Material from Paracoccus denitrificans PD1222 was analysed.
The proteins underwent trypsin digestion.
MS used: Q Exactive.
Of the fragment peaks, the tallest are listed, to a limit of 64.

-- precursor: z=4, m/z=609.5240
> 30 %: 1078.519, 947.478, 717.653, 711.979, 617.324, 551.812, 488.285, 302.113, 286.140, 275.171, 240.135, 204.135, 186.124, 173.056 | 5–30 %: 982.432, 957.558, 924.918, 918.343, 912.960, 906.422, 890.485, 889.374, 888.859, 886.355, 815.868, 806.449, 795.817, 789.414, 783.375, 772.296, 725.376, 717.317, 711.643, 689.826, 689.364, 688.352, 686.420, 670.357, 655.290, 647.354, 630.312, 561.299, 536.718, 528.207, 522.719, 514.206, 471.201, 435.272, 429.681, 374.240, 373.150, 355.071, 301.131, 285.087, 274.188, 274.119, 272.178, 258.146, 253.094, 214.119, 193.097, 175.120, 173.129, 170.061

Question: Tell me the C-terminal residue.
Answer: K (lysine).

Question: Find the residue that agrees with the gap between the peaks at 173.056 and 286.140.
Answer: Delta = 113.084; match: leucine or isoleucine (L/I) (residue mass 113.084).

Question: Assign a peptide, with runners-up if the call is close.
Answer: DGLWDAFHDYHMGTTAENVAGK
Match confidence: 99%

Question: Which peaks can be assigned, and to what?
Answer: [(173.056, "b2"), (186.124, "y2-H2O"), (204.135, "y2"), (214.119, "int(NV)"), (253.094, "int(HD)"), (258.146, "a3"), (274.119, "int(WD-CO)"), (275.171, "y3"), (286.140, "b3"), (301.131, "int(YH)"), (302.113, "int(WD)"), (373.150, "int(WDA)"), (374.240, "y4"), (471.201, "int(DAFH)"), (488.285, "y5"), (617.324, "y6"), (655.290, "y18+++"), (670.357, "y7-H2O"), (689.826, "y13++"), (717.317, "y19+++"), (717.653, "y19+++ isotope"), (789.414, "y8"), (815.868, "y15++"), (924.918, "y17++"), (947.478, "y10"), (982.432, "y18++"), (1078.519, "y11")]